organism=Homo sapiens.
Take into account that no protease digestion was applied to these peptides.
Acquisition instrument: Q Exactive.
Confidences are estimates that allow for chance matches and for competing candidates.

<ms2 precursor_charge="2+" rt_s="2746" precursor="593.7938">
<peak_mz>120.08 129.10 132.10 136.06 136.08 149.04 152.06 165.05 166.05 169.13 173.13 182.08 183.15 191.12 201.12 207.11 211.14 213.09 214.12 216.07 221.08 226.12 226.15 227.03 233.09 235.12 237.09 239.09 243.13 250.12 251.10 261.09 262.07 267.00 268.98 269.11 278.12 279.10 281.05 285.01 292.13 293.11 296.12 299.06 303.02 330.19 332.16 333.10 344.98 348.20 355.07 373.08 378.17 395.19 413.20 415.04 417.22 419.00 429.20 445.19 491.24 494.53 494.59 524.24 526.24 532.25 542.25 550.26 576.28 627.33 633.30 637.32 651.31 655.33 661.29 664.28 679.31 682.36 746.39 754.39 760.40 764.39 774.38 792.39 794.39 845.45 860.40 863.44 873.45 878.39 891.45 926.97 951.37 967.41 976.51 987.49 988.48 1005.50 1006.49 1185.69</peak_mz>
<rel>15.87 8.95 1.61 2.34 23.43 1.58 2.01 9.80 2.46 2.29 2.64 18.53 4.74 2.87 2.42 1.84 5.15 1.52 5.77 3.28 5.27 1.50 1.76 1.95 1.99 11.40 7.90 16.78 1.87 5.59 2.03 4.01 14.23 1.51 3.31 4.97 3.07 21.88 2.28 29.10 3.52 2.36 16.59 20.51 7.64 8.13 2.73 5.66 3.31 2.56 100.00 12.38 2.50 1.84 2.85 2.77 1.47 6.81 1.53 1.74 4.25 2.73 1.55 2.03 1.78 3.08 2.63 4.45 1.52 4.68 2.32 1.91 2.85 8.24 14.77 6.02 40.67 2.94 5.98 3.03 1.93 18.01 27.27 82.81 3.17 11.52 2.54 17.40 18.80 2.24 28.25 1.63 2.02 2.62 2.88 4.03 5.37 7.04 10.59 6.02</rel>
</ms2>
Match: HPLSDELVNY (99%)
Error: +5.4 ppm
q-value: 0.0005
From protein: Cathepsin B (CTSB, P07858)
Residues: 24-33
Protein's organism: Homo sapiens
Order not fixed by the main ion series: H1-P2, S4-D5
Interpreted peaks: 182.08 [y1+] | 296.12 [y2+] | 395.19 [y3+] | 637.32 [y5+] | 235.12 [b2+] | 348.20 [b3+] | 550.26 [b5+] | 679.31 [b6+] | 792.39 [b7+] | 891.45 [b8+] | 1005.50 [b9+] | 278.12 [y2-H2O+] | 279.10 [y2-NH3+] | 378.17 [y3-NH3+] | 330.19 [b3-H2O+] | 417.22 [b4-H2O+] | 532.25 [b5-H2O+] | 661.29 [b6-H2O+] | 774.38 [b7-H2O+] | 873.45 [b8-H2O+] | 987.49 [b9-H2O+] | 988.48 [b9-NH3+] | 651.31 [a6+] | 764.39 [a7+] | 173.13 [int. LS-CO] | 183.15 [int. PL-CO] | 201.12 [int. LS] | 211.14 [int. PL] | 214.12 [int. VN] | 243.13 [int. EL] | 413.20 [int. PLSD] | 445.19 [int. LSDE] | 542.25 [int. PLSDE] | 655.33 [int. PLSDEL] | 136.08 [immonium Y]